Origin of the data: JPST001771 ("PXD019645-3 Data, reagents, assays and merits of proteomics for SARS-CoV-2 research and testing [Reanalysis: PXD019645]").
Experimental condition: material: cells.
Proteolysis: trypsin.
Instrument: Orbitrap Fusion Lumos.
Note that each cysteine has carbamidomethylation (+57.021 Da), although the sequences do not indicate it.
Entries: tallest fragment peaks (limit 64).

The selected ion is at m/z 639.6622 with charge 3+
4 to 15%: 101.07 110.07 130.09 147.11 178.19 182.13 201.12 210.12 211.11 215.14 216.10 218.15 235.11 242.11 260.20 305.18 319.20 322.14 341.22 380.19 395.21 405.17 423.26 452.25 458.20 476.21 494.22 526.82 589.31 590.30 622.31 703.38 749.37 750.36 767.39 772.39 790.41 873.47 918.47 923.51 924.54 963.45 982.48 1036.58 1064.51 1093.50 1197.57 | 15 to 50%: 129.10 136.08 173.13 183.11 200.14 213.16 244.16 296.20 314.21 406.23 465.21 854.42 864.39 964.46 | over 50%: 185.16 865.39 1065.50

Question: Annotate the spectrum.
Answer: 147.11 -> y1; 260.20 -> y2; 423.26 -> y3; 767.39 -> y6; 854.42 -> y7; 982.48 -> y8; 1197.57 -> y10; 341.22 -> b3; 129.10 -> y1-H2O; 130.09 -> y1-NH3; 406.23 -> y3-NH3; 750.36 -> y6-NH3; 964.46 -> y8-H2O; 1093.50 -> y9-NH3; 210.12 -> b2-H2O; 211.11 -> b2-NH3; 452.25 -> b4-H2O; 589.31 -> b5-H2O; 703.38 -> b6-NH3; 790.41 -> b7-NH3; 395.21 -> b7-H2O²⁺; 918.47 -> b8-NH3; 101.07 -> a1; 200.14 -> a2; 380.19 -> int(LEH); 110.07 -> immonium H; 136.08 -> immonium Y

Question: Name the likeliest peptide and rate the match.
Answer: QVLEHLSQQSESQYLK
Confidence: 99%
Other candidates: none

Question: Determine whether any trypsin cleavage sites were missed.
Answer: Missed cleavages: none.

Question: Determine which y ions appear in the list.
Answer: y1, y2, y3, y6, y7, y8 and y10.

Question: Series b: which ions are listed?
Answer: b3.

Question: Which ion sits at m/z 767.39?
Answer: Peak m/z 767.39 -> y6: the last 6 residues (ESQYLK), charge 1+.